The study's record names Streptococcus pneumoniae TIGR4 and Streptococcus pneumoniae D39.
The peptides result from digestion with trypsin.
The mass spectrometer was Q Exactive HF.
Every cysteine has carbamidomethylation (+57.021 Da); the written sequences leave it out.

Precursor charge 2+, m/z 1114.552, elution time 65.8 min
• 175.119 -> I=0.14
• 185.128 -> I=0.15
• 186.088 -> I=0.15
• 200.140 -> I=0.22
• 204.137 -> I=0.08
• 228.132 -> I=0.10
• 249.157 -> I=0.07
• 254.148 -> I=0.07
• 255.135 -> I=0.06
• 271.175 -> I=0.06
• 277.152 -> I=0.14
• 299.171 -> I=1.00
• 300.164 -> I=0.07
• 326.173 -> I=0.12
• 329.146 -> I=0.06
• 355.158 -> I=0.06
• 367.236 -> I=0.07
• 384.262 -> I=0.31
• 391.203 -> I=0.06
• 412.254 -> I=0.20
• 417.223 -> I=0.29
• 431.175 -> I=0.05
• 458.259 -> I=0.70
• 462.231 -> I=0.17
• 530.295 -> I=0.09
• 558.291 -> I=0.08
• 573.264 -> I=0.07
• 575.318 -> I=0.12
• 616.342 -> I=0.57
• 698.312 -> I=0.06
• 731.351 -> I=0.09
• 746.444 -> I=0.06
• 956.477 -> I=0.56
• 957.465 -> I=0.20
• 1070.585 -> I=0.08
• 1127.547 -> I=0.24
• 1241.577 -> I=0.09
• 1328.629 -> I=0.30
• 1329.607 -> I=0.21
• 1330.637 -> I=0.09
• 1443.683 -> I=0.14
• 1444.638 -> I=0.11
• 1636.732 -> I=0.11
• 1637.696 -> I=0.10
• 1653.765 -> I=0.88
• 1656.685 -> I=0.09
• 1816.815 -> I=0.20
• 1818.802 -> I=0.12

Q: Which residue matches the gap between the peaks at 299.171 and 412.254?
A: A gap of 113.083 fits leucine or isoleucine (L/I), residue mass 113.084.

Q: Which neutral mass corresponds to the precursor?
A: In daltons, 2227.089, from (m/z − 1.00728) × 2.

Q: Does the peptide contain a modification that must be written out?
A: Modifications to report: none.

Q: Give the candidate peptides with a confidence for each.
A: IANIYPLDSNGNPQDAQLER
Confidence: 99%
Close rivals: nothing close

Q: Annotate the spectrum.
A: b3 = 299.171, y15 = 1653.765, y5 = 616.342, y8 = 956.477, a4 = 384.262, y12 = 1328.629, y10 = 1127.547, int. NI-CO = 200.140, b4 = 412.254, int. ANIY = 462.231, b2 = 185.128, int. AN = 186.088, y1 = 175.119, int. IY = 277.152, int. PLD = 326.173, b5 = 575.318, y15-NH3 = 1636.732, int. NI = 228.132, y11 = 1241.577, b5-NH3 = 558.291, int. IY-CO = 249.157, a3 = 271.175

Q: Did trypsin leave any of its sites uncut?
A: No missed sites.

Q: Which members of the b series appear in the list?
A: b2, b3, b4 and b5.

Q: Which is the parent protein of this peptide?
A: Cell wall-associated serine protease PrtA (prtA, A0A0H2ZRA8, Streptococcus pneumoniae), residues 1034 to 1053.

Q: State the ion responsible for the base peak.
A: The signal at m/z 299.171 corresponds to b3, namely the first 3 residues (IAN), charge 1+.